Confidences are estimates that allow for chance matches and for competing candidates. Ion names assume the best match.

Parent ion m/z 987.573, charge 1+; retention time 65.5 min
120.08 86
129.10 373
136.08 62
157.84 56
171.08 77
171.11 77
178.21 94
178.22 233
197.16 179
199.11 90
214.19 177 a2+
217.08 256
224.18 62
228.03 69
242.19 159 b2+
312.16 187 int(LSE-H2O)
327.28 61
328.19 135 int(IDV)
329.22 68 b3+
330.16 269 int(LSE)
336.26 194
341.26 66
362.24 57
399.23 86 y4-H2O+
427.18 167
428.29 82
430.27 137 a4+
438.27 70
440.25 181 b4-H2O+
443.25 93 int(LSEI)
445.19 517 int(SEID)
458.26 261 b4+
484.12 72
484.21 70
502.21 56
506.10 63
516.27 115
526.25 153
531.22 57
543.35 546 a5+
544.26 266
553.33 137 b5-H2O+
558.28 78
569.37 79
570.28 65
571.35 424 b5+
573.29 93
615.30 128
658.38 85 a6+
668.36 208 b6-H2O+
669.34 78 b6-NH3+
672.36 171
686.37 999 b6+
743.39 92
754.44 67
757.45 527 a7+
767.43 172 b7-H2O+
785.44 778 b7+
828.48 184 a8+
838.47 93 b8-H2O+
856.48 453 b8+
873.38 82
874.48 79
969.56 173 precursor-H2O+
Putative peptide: KLSEIDVAL (0.99)
PTMs: none
Molecular formula: C44H78N10O15
Monoisotopic mass: 986.5648 Da
Explained intensity: 63%
Protein match: EF-hand domain-containing protein D1 (EFHD1, Q9BUP0)
Position in protein: 174-182
Taxon: Homo sapiens
Residues whose order the peaks leave open: K1-L2

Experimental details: The analysed material came from Homo sapiens. Conditions of this sample: extract: HLA-I bound peptides (immunoprecipitation). Digestion protocol: none (no protease). Mass spectrometer: Orbitrap Fusion Lumos. Fragmentation method: HCD.